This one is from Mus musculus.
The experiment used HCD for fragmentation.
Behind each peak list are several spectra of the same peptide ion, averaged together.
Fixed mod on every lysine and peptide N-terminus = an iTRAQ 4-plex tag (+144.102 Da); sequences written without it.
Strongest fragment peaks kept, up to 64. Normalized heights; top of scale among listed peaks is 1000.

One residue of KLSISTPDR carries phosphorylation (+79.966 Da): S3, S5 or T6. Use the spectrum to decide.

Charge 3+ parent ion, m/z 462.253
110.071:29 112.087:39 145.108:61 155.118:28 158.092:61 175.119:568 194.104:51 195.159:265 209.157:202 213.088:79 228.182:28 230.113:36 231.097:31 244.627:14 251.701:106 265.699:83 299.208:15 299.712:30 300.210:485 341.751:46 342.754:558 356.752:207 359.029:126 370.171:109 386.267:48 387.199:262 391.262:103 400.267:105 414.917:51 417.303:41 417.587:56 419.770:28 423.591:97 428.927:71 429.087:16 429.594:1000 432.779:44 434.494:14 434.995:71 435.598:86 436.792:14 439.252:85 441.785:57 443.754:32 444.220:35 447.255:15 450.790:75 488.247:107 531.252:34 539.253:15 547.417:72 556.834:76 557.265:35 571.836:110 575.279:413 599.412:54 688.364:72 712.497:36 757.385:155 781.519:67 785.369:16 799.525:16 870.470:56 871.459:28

S3 carries the modification: KLS[Phospho]ISTPDR. The modification must be on S3, not on S5, to fit y5 at 575.279 and y6 at 688.364. Localization to S3 is in line with y4 at 488.247, y5 at 575.279 and y6 at 688.364; localization to T6 is not.

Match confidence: 0.99
Peaks accounted for: 429.59 is p-H3PO4+++, 175.12 is y1, 300.21 is b3-H3PO4++, 575.28 is y5, 387.20 is y3, 356.75 is b4-H3PO4++, 209.16 is b1++, 757.39 is y7-H3PO4, 370.17 is y3-NH3, 488.25 is y4, 400.27 is b5-H3PO4++, 265.70 is b2++, 213.09 is int PD, 556.83 is b8-H3PO4++, 450.79 is b6-H3PO4++, 688.36 is y6, 145.11 is cleaved tag, 158.09 is y1-NH3, 870.47 is y8-H3PO4, 599.41 is b3-H3PO4, 194.10 is y3++, 417.30 is b1, 112.09 is Imm-R-NH3, 712.50 is b4-H3PO4, 557.27 is y5-H2O, 871.46 is y8-H3PO4 iso1, 799.53 is b5-H3PO4, 244.63 is y4++